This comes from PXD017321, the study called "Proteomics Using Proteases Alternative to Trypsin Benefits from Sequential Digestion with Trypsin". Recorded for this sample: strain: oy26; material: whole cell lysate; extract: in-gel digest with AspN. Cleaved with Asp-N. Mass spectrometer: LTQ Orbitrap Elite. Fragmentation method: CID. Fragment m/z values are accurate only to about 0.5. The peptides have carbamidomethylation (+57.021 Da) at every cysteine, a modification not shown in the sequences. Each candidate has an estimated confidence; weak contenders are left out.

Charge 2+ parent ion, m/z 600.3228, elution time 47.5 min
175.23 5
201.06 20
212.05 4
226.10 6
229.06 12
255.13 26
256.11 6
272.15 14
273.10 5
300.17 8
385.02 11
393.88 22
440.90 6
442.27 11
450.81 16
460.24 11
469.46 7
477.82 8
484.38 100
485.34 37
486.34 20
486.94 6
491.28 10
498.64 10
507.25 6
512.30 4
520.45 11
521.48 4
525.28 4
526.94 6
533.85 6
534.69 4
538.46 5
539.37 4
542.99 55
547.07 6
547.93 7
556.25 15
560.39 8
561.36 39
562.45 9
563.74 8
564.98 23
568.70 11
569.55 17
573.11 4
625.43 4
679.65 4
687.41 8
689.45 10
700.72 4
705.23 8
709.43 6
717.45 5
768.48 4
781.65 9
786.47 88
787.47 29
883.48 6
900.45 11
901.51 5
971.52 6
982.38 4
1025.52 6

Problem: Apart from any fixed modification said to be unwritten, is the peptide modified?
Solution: No, none to report.

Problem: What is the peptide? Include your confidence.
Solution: DLANPKTGIDR, secure

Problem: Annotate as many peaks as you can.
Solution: 786.47 is y7, 542.99 is y10²⁺, 561.36 is y5, 787.47 is y7 13C, 393.88 is y7²⁺, 201.06 is a2, 450.81 is y8²⁺, 272.15 is a3 or y2-H2O, 229.06 is b2, 900.45 is y8, 460.24 is y4, 442.27 is y4-H2O, 689.45 is y6, 562.45 is y5 13C, 300.17 is b3, 971.52 is y9, 883.48 is y8-NH3, 1025.52 is b10, 175.23 is y1, 901.51 is y8 13C, 768.48 is y7-H2O

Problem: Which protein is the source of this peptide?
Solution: 1,3-beta-glucanosyltransferase gas2 (gas2, Q9USU5), residues 112 to 122.

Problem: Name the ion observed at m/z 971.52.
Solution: The peak at m/z 971.52 is y9: the last 9 residues (ANPKTGIDR), charge 1+.

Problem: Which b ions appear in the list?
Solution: b2, b3 and b10.